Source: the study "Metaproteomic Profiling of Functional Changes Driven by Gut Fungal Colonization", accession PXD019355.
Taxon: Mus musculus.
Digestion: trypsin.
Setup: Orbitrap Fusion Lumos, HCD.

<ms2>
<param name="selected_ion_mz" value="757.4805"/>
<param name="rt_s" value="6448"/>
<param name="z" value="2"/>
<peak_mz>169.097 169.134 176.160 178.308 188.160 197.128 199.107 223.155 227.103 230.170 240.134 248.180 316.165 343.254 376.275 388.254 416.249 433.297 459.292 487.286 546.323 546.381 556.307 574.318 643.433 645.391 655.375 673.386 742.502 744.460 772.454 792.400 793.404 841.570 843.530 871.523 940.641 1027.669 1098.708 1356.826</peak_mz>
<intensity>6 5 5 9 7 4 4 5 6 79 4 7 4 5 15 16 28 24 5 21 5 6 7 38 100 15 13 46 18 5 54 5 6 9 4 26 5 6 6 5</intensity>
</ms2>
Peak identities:
643.433  y_4
230.170  cleaved tag
772.454  b_5
673.386  b_4
574.318  b_3
416.249  b_1
871.523  b_6
433.297  y_2
487.286  b_2
742.502  y_5
388.254  a_1
645.391  a_4
376.275  y_1
655.375  b_4-H2O
841.570  y_6
556.307  b_3-H2O
1027.669  y_8
1098.708  y_9
546.381  y_3
546.323  a_3
744.460  a_5
169.134  int(VP-CO)
459.292  a_2
940.641  y_7
843.530  a_6
197.128  int(VP)
Peptide: [TMT6plex]-WASVVVPLGK[TMT6plex]
Posterior probability: 0.99
PTMs: a TMT 6/10/11-plex tag on the N-terminus and a TMT 6/10/11-plex tag on K10; Monoisotopic mass: 1512.9434 Da; Share of listed intensity explained: 88%; Cleavages seen: 9 of 9; Precursor neutral mass: 1512.946 Da